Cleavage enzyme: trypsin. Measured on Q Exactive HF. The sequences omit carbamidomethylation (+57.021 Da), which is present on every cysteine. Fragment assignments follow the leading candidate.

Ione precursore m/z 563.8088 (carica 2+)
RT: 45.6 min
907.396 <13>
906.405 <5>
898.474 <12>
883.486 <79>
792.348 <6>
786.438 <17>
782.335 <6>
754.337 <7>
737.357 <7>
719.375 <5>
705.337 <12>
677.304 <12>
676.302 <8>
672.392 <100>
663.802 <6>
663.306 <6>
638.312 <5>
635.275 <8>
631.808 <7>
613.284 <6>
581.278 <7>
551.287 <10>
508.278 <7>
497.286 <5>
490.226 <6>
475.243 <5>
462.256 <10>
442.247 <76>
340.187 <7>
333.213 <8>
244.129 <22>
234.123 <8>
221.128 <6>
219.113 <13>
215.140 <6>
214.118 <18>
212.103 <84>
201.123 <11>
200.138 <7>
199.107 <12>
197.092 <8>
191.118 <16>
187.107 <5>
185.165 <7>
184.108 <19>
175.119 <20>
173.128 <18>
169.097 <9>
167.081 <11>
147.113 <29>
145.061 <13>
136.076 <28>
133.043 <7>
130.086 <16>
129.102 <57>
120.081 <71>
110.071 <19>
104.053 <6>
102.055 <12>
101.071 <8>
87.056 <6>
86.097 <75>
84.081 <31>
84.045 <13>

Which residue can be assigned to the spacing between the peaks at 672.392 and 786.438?
That is a gap of 114.046, so it matches asparagine (N) (residue mass 114.043).

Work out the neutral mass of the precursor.
The neutral mass is 1125.603 Da, from (m/z − 1.00728) × 2.

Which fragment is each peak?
{"672.392": "y6+", "883.486": "y8+", "442.247": "y8++", "86.097": "imm L/I", "129.102": "y1-H2O+", "84.081": "imm K-NH3", "147.113": "y1+", "244.129": "b3+", "786.438": "y7+", "130.086": "y1-NH3+", "84.045": "imm E-H2O", "145.061": "b2+", "102.055": "imm E", "462.256": "y4+", "333.213": "y3+", "340.187": "internal PIE", "87.056": "imm N", "638.312": "internal PNPIES"}

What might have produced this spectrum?
SGVPNPIESVK
Probability correct: 99%

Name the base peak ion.
mz=672.392; ion=y6+; description=the last 6 residues (PIESVK), charge 1+

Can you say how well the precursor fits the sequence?
Expected m/z 563.8088; deviation +0.1 ppm.